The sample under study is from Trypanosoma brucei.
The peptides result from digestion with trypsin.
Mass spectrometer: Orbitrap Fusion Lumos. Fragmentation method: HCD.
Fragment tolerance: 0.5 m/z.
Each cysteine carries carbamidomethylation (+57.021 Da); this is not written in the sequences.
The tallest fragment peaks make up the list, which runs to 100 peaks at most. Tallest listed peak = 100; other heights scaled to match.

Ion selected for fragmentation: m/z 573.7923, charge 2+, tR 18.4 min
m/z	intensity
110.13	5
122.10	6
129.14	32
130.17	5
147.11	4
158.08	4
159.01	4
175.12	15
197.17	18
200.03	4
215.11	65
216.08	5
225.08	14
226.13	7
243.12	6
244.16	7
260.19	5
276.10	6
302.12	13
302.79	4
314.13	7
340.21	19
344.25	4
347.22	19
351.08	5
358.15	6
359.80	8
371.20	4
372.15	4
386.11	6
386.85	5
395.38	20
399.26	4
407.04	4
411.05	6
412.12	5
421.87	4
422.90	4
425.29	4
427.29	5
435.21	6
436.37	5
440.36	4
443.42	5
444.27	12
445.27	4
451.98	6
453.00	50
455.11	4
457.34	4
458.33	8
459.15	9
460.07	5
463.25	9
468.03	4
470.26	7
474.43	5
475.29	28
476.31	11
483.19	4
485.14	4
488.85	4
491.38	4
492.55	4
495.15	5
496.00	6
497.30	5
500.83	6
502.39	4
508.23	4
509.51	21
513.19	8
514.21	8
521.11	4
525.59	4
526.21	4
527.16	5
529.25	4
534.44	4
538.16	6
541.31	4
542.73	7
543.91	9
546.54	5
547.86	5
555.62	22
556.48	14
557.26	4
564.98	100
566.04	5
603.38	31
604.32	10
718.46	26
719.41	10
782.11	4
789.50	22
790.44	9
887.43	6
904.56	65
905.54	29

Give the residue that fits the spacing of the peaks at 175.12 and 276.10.
Spacing 100.98 -> threonine (T), residue mass 101.05.

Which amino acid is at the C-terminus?
That is arginine (R).

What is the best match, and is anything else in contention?
EIDADKQATR 99%

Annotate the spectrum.
ion	m/z
y(1)-NH3	158.08
y(1)	175.12
a(2)	215.11
b(2)-H2O	225.08
b(2)	243.12
y(2)	276.10
y(5)^2+	302.12
b(3)-H2O	340.21
y(3)	347.22
b(3)	358.15
y(6)^2+	359.80
y(7)^2+	395.38
y(8)^2+	453.00
y(4)	475.29
y(4) 13C	476.31
y(9)^2+	509.51
b(5)-H2O	526.21
precursor-H2O^2+	564.98
y(5)	603.38
y(5) 13C	604.32
y(6)	718.46
y(6) 13C	719.41
y(7)	789.50
y(7) 13C	790.44
y(8)-NH3	887.43
y(8)	904.56
y(8) 13C	905.54